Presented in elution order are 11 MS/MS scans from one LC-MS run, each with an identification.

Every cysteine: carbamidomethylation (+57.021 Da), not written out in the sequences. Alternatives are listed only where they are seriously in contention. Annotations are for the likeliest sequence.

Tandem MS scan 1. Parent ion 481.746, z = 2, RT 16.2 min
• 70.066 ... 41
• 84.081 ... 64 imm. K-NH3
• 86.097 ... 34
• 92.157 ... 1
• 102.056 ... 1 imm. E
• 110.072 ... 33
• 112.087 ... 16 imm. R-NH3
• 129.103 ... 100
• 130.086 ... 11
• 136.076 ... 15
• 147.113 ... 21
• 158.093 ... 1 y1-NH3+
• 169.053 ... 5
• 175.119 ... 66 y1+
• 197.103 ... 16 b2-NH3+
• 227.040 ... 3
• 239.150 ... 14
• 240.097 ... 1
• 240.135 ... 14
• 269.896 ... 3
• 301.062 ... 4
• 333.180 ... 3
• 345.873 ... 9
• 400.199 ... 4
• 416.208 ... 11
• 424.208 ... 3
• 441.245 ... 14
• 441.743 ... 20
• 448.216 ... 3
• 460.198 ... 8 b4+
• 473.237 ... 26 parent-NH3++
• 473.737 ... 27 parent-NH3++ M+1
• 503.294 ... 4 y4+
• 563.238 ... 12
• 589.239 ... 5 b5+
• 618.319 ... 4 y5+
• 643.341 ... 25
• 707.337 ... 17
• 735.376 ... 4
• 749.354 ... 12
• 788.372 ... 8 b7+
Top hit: GRMDEAKR
Confidence: 99%
Alternatives: none found
Molecular formula: C37H67N15O13S
Monoisotopic mass: 961.4763 Da
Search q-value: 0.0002
Stretches of unproven order: G1-M3, A6-K7

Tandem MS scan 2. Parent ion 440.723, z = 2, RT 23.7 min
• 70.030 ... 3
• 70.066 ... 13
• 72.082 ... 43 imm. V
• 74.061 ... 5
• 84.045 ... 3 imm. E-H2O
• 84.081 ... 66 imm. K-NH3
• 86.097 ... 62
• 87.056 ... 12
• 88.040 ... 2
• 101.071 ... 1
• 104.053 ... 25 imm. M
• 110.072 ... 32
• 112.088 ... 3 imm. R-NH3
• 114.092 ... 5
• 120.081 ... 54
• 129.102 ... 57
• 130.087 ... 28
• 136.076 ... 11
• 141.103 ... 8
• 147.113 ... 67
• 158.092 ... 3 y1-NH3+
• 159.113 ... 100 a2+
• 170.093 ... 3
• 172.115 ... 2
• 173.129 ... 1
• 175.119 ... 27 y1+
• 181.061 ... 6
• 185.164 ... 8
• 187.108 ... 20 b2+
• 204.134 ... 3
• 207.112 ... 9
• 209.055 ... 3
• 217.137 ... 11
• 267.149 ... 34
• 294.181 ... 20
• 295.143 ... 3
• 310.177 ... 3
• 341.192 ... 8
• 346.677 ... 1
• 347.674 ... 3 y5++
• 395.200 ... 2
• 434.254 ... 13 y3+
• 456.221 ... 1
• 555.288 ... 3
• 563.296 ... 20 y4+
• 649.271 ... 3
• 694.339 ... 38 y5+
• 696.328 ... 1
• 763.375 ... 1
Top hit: SVMEMKR
Confidence: 90%
Alternatives: none found
Molecular formula: C35H65N11O11S2
Monoisotopic mass: 879.4306 Da
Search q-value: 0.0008
Stretches of unproven order: S1-V2, M5-K6

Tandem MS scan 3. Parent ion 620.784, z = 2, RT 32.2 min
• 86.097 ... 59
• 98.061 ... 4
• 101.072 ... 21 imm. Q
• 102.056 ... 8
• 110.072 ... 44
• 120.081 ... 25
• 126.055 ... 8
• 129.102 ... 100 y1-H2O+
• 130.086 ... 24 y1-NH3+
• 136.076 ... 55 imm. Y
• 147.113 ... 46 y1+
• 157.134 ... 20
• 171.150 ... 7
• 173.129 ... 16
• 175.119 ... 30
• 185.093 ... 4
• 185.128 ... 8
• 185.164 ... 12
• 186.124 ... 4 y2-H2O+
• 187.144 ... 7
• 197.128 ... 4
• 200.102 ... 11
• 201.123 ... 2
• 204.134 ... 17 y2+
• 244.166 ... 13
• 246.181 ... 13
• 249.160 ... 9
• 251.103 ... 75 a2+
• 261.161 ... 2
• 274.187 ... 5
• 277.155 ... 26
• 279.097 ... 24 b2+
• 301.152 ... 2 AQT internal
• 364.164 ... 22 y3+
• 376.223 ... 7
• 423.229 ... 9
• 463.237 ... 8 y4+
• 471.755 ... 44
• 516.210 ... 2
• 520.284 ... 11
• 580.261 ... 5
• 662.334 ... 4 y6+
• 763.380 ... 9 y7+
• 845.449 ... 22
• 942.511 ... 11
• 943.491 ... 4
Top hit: DYAQTAQVCGK
Confidence: 99%
Alternatives: none found
Molecular formula: C51H81N15O19S
Monoisotopic mass: 1239.5554 Da
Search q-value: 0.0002
Stretches of unproven order: D1-Y2, A3-Q4, A6-Q7

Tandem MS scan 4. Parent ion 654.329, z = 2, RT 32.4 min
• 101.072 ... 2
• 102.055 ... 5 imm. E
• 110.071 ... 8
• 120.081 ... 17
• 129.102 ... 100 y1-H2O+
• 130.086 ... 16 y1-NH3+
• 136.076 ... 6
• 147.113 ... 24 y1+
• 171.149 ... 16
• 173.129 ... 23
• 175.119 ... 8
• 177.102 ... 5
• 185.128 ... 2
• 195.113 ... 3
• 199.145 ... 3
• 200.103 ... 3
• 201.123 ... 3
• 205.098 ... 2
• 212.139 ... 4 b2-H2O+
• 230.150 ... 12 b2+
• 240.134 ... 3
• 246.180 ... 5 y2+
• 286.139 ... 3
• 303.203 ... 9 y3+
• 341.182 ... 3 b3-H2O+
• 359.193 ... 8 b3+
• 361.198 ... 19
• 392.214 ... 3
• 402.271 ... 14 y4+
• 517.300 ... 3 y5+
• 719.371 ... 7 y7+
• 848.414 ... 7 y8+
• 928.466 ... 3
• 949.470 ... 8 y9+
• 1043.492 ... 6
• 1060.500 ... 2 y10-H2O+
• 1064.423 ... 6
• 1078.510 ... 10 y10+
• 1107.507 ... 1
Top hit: TKETEAMDVGVK
Confidence: 99%
Alternatives: none found
Molecular formula: C54H94N14O21S
Monoisotopic mass: 1306.6439 Da
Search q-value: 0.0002
Stretches of unproven order: T1-K2, A6-M7

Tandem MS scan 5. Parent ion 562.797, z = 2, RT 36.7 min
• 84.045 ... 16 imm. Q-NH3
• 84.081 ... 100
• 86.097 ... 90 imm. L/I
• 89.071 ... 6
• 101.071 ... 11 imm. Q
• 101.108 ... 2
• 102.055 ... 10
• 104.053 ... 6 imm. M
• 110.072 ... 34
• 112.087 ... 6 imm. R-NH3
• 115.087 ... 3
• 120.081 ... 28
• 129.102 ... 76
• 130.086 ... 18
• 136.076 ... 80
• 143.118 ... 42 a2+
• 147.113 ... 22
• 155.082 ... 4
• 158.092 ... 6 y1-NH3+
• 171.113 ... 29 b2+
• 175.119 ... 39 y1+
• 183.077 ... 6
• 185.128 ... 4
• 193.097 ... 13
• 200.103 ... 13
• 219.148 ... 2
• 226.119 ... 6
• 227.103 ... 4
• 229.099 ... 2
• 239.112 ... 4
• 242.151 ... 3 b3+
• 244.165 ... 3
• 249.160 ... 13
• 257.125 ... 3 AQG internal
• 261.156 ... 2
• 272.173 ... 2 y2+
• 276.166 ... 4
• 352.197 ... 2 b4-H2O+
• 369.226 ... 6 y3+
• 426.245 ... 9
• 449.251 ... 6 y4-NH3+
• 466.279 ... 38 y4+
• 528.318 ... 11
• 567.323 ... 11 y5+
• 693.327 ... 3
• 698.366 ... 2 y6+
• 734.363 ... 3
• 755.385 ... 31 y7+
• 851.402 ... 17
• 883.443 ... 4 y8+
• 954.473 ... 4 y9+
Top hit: GIAQGMTPPPR
Confidence: 99%
Alternatives: none found
Molecular formula: C48H81N15O14S
Monoisotopic mass: 1123.5808 Da
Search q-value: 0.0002
Stretches of unproven order: G1-I2

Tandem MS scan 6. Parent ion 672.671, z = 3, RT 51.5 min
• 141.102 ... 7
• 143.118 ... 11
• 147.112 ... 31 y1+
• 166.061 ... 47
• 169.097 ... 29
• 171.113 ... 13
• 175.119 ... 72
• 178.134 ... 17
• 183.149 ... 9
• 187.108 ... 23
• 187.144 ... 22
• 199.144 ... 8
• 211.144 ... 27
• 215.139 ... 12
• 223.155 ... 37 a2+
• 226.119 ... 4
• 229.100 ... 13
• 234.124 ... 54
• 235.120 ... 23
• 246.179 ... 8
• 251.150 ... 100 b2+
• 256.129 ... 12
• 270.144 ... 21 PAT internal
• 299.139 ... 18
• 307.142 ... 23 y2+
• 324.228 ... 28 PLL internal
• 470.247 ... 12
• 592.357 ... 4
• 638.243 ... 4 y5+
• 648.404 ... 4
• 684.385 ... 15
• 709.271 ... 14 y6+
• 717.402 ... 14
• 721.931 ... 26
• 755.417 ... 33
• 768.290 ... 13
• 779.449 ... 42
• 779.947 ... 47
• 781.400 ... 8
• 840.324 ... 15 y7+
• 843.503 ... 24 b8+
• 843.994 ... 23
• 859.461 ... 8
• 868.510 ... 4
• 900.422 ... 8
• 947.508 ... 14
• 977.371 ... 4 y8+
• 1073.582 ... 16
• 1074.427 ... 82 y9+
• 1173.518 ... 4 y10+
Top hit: LHPATPLLVPHMASEDCK
Confidence: 99%
Alternatives: none found
Molecular formula: C88H142N24O26S2
Monoisotopic mass: 2014.9969 Da
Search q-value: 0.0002
Stretches of unproven order: L1-H2, P3-L8, S14-D16

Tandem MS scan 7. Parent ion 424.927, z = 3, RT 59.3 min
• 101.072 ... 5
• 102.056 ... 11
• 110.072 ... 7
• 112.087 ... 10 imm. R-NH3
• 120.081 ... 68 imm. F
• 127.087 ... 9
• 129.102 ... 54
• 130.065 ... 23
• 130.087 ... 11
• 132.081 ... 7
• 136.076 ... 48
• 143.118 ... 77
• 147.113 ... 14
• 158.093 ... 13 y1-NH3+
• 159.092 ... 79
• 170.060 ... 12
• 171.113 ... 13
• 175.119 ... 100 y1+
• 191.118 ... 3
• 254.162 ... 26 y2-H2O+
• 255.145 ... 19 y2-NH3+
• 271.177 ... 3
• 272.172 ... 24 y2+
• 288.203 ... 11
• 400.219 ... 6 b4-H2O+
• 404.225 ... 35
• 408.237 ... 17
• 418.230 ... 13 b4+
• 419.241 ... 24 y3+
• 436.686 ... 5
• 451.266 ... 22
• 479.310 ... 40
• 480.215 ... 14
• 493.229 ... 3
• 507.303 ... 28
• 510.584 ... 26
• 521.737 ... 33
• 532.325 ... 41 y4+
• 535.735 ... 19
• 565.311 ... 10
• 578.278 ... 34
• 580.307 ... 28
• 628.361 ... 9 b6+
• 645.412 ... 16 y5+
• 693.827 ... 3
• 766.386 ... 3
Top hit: KTTSPLILFPR
Confidence: 99%
Alternatives: none found
Molecular formula: C60H101N15O15
Monoisotopic mass: 1271.7602 Da
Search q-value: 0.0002
Stretches of unproven order: K1-S4, P5-L6

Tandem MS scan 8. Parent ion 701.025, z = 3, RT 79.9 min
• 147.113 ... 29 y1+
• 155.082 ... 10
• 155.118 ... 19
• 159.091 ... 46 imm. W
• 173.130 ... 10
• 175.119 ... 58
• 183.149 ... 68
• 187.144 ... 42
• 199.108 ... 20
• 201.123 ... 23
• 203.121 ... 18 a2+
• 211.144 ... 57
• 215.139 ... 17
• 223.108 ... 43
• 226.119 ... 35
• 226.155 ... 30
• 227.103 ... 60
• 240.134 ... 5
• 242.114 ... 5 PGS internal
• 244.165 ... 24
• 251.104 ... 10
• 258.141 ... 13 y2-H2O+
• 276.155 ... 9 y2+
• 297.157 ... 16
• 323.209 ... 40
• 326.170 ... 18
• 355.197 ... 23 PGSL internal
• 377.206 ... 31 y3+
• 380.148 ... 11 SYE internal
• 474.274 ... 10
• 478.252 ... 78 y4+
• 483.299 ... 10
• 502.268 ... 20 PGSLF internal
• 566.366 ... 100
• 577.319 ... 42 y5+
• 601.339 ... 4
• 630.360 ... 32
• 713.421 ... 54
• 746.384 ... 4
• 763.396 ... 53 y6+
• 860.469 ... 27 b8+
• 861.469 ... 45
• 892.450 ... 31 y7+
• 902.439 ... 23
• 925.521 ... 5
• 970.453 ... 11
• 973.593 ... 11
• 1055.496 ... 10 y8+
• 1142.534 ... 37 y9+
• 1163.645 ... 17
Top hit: VMKPGSLFVSYEWVTTEK
Confidence: 99%
Alternatives: none found
Molecular formula: C98H149N21O28S
Monoisotopic mass: 2100.0602 Da
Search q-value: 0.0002
Stretches of unproven order: V1-F8

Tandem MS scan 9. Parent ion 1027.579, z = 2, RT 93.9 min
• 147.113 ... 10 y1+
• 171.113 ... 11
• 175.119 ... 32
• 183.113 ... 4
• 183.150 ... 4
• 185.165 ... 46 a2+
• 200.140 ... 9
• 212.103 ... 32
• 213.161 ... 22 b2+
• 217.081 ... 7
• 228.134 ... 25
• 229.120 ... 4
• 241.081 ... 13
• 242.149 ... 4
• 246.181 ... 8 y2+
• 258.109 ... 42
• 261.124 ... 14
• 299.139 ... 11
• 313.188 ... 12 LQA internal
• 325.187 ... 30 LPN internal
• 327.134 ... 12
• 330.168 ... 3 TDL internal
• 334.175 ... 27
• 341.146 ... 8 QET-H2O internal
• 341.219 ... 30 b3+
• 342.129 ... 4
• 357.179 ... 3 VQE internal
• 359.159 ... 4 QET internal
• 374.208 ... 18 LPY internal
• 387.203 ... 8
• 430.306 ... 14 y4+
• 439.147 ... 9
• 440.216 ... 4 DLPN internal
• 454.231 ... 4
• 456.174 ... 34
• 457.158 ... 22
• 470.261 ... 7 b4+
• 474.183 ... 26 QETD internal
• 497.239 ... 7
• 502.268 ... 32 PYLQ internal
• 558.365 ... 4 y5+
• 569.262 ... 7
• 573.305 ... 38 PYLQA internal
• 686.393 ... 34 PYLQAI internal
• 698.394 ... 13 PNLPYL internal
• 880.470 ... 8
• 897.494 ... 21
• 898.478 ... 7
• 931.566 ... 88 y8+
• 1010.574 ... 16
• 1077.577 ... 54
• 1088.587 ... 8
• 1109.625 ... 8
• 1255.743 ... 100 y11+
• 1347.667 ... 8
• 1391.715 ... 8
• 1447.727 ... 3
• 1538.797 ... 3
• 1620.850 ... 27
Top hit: LVQETDLPNLPYLQAIVK
Confidence: 99%
Alternatives: none found
Molecular formula: C95H156N22O28
Monoisotopic mass: 2053.1459 Da
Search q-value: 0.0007
Stretches of unproven order: L1-V2, T5-L7, P8-L10, P11-L13, A15-I16

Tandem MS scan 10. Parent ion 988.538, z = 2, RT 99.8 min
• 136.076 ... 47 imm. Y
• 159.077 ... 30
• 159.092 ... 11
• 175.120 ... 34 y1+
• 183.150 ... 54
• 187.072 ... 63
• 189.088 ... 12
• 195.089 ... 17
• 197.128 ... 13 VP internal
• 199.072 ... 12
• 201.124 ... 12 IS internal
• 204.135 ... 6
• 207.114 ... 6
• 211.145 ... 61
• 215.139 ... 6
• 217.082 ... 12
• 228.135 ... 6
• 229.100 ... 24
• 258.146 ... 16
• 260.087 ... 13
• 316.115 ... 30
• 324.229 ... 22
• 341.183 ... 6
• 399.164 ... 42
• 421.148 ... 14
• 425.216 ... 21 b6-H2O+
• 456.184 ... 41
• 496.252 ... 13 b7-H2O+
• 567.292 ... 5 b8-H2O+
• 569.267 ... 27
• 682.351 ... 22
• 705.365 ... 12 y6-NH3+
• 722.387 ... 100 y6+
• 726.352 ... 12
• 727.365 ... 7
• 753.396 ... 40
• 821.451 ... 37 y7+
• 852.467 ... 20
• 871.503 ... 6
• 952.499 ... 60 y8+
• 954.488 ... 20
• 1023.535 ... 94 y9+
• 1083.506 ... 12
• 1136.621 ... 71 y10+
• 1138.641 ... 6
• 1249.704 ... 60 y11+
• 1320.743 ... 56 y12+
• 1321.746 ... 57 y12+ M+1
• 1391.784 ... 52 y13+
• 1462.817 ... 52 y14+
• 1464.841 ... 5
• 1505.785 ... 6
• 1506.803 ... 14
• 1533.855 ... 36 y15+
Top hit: GSGAGLAAAALLAMVPSYISR
Confidence: 99%
Alternatives: none found
Molecular formula: C87H146N24O26S
Monoisotopic mass: 1975.0561 Da
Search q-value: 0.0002
Stretches of unproven order: G1-L6, P16-S20

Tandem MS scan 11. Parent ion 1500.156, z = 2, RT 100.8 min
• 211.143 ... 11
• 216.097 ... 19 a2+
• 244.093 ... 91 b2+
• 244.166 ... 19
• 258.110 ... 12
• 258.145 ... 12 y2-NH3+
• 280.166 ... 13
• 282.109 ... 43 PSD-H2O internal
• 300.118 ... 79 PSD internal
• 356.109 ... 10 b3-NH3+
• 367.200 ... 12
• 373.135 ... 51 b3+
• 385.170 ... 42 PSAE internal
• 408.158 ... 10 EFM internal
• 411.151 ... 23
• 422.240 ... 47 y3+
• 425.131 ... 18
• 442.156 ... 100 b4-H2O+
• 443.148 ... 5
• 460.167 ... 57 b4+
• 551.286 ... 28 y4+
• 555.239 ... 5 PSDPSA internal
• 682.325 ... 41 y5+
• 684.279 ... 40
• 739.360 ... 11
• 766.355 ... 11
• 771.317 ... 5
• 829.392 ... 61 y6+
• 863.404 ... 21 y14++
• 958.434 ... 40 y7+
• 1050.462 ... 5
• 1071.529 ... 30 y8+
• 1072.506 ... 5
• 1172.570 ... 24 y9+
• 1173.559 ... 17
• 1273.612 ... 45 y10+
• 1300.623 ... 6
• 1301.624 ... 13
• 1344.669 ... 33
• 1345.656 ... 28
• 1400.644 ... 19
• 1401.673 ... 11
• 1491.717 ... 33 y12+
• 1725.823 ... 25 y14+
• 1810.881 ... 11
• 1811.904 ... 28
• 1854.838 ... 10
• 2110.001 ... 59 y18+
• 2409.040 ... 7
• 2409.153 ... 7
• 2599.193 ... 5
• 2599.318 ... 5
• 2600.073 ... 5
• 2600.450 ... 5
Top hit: NEESMPSDPSAESFFATTLEFMEFQK
Confidence: 99%
Alternatives: none found
Molecular formula: C132H191N29O47S2
Monoisotopic mass: 2998.2889 Da
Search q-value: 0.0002
Stretches of unproven order: N1-E2, M5-D8, P9-E12, S13-F14, F15-A16, F24-K26

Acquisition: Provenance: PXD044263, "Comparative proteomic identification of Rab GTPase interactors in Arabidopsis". The sample comes from Arabidopsis thaliana. Sample details: strain: Col-0; material: roots; treatment: naphthyl acetic acid; dose: 5 µM; time: 3 days after treatment (17 days growth); medium: 0.3x Murashige and Skoog, 1% sucrose, liquid; extract: anti-GFP co-immunoprecipitation of crosslinked microsomes. Proteolytic enzyme: trypsin. Instrument = Q Exactive.